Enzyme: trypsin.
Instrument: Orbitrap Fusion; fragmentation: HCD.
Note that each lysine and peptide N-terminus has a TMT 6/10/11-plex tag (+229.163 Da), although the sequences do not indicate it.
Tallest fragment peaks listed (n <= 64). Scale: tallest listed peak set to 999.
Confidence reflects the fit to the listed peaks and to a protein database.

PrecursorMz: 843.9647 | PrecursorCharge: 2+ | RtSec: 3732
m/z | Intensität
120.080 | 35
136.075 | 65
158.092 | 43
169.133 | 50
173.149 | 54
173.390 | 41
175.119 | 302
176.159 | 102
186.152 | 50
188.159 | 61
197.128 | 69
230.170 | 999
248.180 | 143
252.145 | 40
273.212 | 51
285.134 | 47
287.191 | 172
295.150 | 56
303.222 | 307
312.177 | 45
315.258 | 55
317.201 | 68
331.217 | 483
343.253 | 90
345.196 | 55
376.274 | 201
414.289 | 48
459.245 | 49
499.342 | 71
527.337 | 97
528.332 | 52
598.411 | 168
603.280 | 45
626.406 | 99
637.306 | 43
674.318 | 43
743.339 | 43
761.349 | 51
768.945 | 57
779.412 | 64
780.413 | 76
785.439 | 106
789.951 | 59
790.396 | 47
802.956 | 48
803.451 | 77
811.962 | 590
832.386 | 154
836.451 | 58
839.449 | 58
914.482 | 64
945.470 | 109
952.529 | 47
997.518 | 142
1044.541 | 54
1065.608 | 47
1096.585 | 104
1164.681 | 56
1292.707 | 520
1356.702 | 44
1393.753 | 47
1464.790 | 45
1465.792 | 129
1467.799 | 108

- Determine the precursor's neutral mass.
  First m/z − 1.00728, then × 2: 1685.915 Da.

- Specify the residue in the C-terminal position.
  Residue: arginine (R).

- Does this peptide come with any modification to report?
  Yep: oxidation on M5.

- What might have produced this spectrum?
  TPVVM[Oxidation]ENLVFHR, 99%

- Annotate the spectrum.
  120.080 Imm-F | 158.092 y1-17 | 175.119 y1 | 230.170 tag ion | 295.150 y2-17 | 303.222 a1 | 312.177 y2 | 331.217 b1 | 459.245 y3 | 499.342 a3 | 527.337 b3 | 598.411 a4 | 626.406 b4 | 785.439 y6 | 811.962 p-64(2+) | 914.482 y7 | 952.529 b7-64 | 997.518 y8-64 | 1065.608 b8-64 | 1096.585 y9-64 | 1164.681 b9-64 | 1292.707 y11-64 | 1356.702 y11

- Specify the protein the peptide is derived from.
  Fatty acid synthase (FASN1, B7Z001), residues 1045 to 1056 (other genes whose proteins hold it: 1).

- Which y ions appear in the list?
  y1, y2, y3, y6, y7 and y11.

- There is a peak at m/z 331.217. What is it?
  m/z 331.217 is labelled b1, which refers to the first residue (T), charge 1+.

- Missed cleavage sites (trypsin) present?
  No.